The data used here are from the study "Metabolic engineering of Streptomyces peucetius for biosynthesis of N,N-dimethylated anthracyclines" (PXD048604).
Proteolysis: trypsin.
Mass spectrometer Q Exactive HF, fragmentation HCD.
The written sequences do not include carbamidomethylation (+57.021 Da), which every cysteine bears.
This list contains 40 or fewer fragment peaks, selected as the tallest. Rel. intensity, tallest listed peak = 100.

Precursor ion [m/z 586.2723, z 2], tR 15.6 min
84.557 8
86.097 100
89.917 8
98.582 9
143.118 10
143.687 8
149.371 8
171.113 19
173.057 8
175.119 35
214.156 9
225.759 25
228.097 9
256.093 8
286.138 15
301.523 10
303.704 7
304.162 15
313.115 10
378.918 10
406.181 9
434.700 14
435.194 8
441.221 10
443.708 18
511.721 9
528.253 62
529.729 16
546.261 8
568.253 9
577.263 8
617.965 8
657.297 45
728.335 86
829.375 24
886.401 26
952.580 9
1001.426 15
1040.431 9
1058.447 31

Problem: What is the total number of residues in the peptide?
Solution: 11 amino acid residues.

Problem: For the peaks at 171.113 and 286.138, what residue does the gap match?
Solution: Measured gap 115.025 versus residue mass 115.027: a match to aspartate (D).

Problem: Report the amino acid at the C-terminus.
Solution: Arginine [R].

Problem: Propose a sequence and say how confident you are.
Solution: LGDGTAESHER (0.99)

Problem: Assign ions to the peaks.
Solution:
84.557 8 none
86.097 100 immonium L/I
89.917 8 none
98.582 9 none
143.118 10 a2
143.687 8 none
149.371 8 none
171.113 19 b2
173.057 8 int. GD
175.119 35 y1
214.156 9 none
225.759 25 none
228.097 9 none
256.093 8 none
286.138 15 b3
301.523 10 none
303.704 7 none
304.162 15 y2
313.115 10 none
378.918 10 none
406.181 9 none
434.700 14 none
435.194 8 y8-17^2+
441.221 10 y3
443.708 18 y8^2+
511.721 9 none
528.253 62 y4
529.729 16 y10^2+
546.261 8 none
568.253 9 none
577.263 8 p-18^2+
617.965 8 none
657.297 45 y5
728.335 86 y6
829.375 24 y7
886.401 26 y8
952.580 9 none
1001.426 15 y9
1040.431 9 y10-18
1058.447 31 y10